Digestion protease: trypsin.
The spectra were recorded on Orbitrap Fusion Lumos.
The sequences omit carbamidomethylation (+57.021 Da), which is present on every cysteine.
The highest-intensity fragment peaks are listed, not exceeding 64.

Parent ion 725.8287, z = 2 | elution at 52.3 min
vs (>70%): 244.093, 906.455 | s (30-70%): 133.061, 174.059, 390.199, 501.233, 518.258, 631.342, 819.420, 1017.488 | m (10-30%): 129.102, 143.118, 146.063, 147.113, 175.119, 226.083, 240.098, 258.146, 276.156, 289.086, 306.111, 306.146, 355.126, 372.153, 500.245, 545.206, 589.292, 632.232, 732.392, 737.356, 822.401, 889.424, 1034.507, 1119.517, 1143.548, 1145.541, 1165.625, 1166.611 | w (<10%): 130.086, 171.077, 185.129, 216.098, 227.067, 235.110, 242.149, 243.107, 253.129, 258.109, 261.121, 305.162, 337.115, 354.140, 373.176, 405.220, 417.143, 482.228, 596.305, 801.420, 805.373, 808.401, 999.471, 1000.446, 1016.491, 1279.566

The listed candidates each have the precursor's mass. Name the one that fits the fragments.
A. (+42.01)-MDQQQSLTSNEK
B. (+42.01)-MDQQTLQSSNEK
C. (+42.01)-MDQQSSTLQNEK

The answer is (+42.01)-MDQQSSTLQNEK, option C. b and y ions with a match: 9 for A, 9 for B and 14 for C.

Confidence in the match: 99%
Fragment annotation: 147.113 is y1 +K, 276.156 is y2 +E, 390.199 is y3 +N, 518.258 is y4 +Q, 631.342 is y5 +L, 732.392 is y6 +T, 819.420 is y7 +S, 906.455 is y8 +S, 1034.507 is y9 +Q, 174.059 is b1 +(+42.01)-M, 289.086 is b2 +D, 417.143 is b3 +Q, 545.206 is b4 +Q, 632.232 is b5 +S, 129.102 is y1-H2O, 130.086 is y1-NH3, 258.146 is y2-H2O, 373.176 is y3-NH3, 500.245 is y4-H2O, 501.233 is y4-NH3, 889.424 is y8-NH3, 1017.488 is y9-NH3, 1145.541 is y10-NH3, 146.063 is a1, 216.098 is QS internal, 242.149 is LQ internal, 243.107 is QN internal, 244.093 is DQ internal, 372.153 is DQQ internal